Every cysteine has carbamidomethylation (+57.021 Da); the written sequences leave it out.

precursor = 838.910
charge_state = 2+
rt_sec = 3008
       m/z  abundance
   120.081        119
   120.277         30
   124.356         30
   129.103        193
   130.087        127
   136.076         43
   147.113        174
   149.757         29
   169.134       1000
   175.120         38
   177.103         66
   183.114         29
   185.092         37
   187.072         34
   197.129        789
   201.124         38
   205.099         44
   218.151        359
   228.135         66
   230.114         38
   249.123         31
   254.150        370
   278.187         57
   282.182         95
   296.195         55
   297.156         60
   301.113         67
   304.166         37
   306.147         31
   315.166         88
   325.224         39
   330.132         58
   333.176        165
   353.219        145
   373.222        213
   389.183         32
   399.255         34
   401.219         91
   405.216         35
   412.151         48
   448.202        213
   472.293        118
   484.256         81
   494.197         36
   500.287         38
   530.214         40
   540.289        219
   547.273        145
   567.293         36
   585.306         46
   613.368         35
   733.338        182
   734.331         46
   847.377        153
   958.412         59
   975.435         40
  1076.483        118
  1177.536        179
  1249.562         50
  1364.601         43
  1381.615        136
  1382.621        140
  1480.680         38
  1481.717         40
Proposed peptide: VPVGFTTQNGEVDDAK, firm
Mods: none | Elemental formula: C72H113N19O27 | Calculated monoisotopic mass: 1675.8053 Da | Bonds covered: 13 of 15 | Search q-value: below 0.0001 | Protein's organism: Proteus mirabilis | Precursor neutral mass: 1675.805 Da
Fragment annotation:
a_2 169.13
b_2 197.13
PVG internal 254.15
y_2 218.15
y_4 448.20
y_1-H2O 129.10
y_7 733.34
y_11 1177.54
y_1 147.11
y_3 333.18
y_8 847.38
b_4 353.22
y_5 547.27
y_13 iso1 1382.62
y_13 1381.62
y_1-NH3 130.09
Imm-F 120.08
a_5 472.29
y_10 1076.48
PVGF internal 401.22
y_3-H2O 315.17
NGE internal 301.11
GF-CO internal 177.10
y_9-NH3 958.41
VDD internal 330.13
b_3-H2O 278.19
b_3 296.20
GF internal 205.10
y_13-NH3 1364.60
y_9 975.44
a_4 325.22
y_2-NH3 201.12
y_14 1480.68
TQ internal 230.11
b_5 500.29
VGF internal 304.17
VGFT internal 405.22
GE internal 187.07
FT internal 249.12
GFT internal 306.15

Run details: The study's record names Candida albicans and Proteus mirabilis HI4320. Sample details: strain: HI4320; medium: KBM cell culture medium; treatment: none (unconditioned medium); time: 5 h. Protease: trypsin. The mass spectrometer was Q Exactive HF.